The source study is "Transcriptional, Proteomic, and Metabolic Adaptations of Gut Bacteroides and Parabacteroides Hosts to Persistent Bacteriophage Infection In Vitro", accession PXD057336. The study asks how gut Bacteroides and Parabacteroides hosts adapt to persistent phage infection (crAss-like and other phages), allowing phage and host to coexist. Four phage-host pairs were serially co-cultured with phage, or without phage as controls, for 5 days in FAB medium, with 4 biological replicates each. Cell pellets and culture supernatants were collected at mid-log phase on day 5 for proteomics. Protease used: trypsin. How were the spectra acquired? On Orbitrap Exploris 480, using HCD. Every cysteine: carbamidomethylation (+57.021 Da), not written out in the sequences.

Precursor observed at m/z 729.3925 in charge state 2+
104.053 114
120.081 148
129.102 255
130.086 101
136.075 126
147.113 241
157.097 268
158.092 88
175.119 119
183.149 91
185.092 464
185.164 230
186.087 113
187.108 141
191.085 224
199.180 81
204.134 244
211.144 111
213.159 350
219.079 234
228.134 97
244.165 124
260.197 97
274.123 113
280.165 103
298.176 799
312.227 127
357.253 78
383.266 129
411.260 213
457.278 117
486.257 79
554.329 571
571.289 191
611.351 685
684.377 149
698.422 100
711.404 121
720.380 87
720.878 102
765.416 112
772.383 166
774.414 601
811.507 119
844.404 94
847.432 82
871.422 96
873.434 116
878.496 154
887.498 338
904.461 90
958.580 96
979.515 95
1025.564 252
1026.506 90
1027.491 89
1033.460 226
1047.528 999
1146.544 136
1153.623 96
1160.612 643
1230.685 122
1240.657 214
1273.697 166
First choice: SPIICLYGPPGVGK, 99%
Mods: only the fixed ones | Elemental formula: C67H108N16O18S | Calculated monoisotopic mass: 1456.7748 Da | Mass error: -3.0 ppm | Neutral mass: 1456.770 Da | Stretches of unproven order: S1-P2, P10-V12
Fragment assignments: [(129.102, "y1-H2O"), (130.086, "y1-NH3"), (136.075, "imm Y"), (147.113, "y1"), (157.097, "a2"), (183.149, "internal PI-CO"), (185.092, "b2"), (187.108, "y2-NH3"), (204.134, "y2"), (211.144, "internal PI"), (274.123, "internal IC"), (280.165, "b3-H2O"), (298.176, "b3"), (383.266, "a4"), (411.260, "b4"), (457.278, "y5"), (554.329, "y6"), (571.289, "b5"), (611.351, "y7"), (684.377, "b6"), (720.878, "parent-NH3 2+"), (774.414, "y8"), (847.432, "b7"), (887.498, "y9"), (904.461, "b8"), (1047.528, "y10"), (1160.612, "y11"), (1273.697, "y12")]
Probable second peptide in the scan: M(+15.99)ASQFLNDLYLK, 2+, precursor 729.87. Ions: b2 219.079, y2 260.197, y6 765.416, y7 878.496, y8 1025.564, y9 1153.623, y10 1240.657